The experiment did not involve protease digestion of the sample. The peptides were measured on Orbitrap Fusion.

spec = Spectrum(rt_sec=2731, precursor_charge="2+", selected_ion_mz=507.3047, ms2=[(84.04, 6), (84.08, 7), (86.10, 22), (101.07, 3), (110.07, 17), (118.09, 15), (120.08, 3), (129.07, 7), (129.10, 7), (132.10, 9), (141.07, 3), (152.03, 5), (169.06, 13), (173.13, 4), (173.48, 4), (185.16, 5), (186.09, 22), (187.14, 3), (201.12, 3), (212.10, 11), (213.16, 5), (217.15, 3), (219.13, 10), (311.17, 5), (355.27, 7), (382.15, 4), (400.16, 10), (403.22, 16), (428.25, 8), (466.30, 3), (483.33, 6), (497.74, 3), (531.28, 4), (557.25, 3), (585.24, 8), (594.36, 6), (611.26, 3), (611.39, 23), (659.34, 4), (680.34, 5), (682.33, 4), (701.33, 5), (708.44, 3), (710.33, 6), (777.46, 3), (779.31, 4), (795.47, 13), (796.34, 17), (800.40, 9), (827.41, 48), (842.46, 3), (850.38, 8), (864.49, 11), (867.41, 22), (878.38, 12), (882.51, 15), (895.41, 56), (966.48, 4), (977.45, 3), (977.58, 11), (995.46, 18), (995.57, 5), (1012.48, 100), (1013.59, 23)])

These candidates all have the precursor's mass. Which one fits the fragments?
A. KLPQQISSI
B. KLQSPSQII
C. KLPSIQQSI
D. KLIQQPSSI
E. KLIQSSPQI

KLIQQPSSI (D). Matches (b and y ions) = 5 for A, 2 for B, 4 for C, 11 for D and 6 for E.

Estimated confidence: firm, 99%
Ions assigned:
y1+	132.10
y2+	219.13
y4+	403.22
y5+	531.28
y6+	659.34
b3+	355.27
b4+	483.33
b5+	611.39
b6+	708.44
b7+	795.47
b8+	882.51
y2-H2O+	201.12
b4-NH3+	466.30
b5-NH3+	594.36
b7-H2O+	777.46
b8-H2O+	864.49
precursor+	1013.59
immonium Q-NH3	84.04
immonium K-NH3	84.08
immonium L/I	86.10
immonium Q	101.07
Likely interfering peptide: GQFDHPNVV (2+), giving y1+ 118.09, b2+ 186.09, y2+ 217.15, y4+ 428.25, b5+ 585.24, y6+ 680.34, b7+ 796.34, y7+ 827.41, b8+ 895.41